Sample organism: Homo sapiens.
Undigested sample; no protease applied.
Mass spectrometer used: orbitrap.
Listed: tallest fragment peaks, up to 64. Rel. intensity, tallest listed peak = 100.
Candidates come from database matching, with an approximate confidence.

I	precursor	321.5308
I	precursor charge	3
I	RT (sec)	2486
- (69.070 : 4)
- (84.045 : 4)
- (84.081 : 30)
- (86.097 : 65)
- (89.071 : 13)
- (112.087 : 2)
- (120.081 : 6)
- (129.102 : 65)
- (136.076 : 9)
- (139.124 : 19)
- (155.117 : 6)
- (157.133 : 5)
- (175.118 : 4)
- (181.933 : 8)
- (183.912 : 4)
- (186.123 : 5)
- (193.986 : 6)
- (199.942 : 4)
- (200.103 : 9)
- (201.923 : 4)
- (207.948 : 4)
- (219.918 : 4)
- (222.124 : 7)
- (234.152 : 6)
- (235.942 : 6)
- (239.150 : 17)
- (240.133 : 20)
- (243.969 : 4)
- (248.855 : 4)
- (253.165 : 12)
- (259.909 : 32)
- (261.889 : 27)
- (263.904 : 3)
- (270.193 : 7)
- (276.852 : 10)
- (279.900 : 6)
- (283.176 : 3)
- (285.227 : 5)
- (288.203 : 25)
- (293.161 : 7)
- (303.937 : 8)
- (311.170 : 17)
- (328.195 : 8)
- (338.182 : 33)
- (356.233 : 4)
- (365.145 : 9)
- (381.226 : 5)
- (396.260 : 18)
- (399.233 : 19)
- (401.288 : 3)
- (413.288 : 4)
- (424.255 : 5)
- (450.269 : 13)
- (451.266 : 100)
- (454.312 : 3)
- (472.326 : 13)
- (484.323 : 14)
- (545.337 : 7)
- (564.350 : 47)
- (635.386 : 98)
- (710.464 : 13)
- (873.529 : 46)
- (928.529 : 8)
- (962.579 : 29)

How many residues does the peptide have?
8 residues in total.

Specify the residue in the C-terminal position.
It is tyrosine (Y).

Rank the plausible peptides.
AQKAIIRY (99%)

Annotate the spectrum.
84.045 Q-NH3 immonium, 84.081 K-NH3 immonium, 86.097 L/I immonium, 112.087 R-NH3 immonium, 136.076 Y immonium, 200.103 b2+, 270.193 IR internal, 311.170 b3-NH3+, 328.195 b3+, 338.182 y2+, 381.226 b4-H2O+, 399.233 b4+, 451.266 y3+, 454.312 AIIR internal, 564.350 y4+, 635.386 y5+, 962.579 precursor+

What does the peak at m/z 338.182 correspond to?
The signal at m/z 338.182 is annotated y2+: the last 2 residues (RY), charge 1+.

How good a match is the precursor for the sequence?
m/z calculated: 321.5309. Resulting error: -0.3 ppm.

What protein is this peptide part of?
Glutathione S-transferase A4 (GSTA4, O15217), residues 125 to 132.

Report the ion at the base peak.
Ion y3+ is the peak at m/z 451.266: the last 3 residues (IRY), charge 1+.